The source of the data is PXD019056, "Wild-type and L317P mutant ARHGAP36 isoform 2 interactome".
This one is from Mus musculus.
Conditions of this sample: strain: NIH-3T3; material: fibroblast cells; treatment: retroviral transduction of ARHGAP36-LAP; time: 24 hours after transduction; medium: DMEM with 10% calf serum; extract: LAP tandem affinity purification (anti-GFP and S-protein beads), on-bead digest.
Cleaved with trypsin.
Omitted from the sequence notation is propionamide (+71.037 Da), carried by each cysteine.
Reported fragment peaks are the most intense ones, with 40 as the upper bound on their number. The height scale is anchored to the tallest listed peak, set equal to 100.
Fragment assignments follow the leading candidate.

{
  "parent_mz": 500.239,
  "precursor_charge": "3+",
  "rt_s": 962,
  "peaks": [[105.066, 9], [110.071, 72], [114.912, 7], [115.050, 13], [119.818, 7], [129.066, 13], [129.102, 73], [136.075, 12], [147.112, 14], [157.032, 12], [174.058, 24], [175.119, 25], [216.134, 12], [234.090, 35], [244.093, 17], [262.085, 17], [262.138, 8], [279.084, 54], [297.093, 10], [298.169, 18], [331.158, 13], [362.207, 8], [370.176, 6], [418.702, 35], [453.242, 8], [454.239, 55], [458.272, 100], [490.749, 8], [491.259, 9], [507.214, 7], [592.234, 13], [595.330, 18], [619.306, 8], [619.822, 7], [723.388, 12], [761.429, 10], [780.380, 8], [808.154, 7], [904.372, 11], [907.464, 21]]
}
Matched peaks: 175.119 = y1+ +R; 458.272 = y4+ +PSV; 595.330 = y5+ +H; 298.169 = y5++; 723.388 = y7+ +GA; 907.464 = y9+ +PS; 454.239 = y9++; 262.085 = b2+ +SC; 592.234 = b5+ +SKD; 904.372 = b9+; 234.090 = a2+; 129.066 = GA internal; 216.134 = SK internal; 331.158 = SKD internal; 110.071 = imm(H)
Interpretation: SCSKDPSGAHPSVR
Certainty: 90%
Modified residues: only the fixed ones
Molecular formula: C60H99N21O22S
Share of listed intensity explained: 53%
Backbone bonds with an ion: 6 of 13
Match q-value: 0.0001
From protein: KH domain-containing, RNA-binding, signal transduction-associated protein 1 (Khdrbs1, Q60749)
Residues: 18-31
Precursor neutral mass: 1497.695 Da
Order not fixed by the main ion series: S1-C2, S3-D5, P6-S7, G8-A9, P11-V13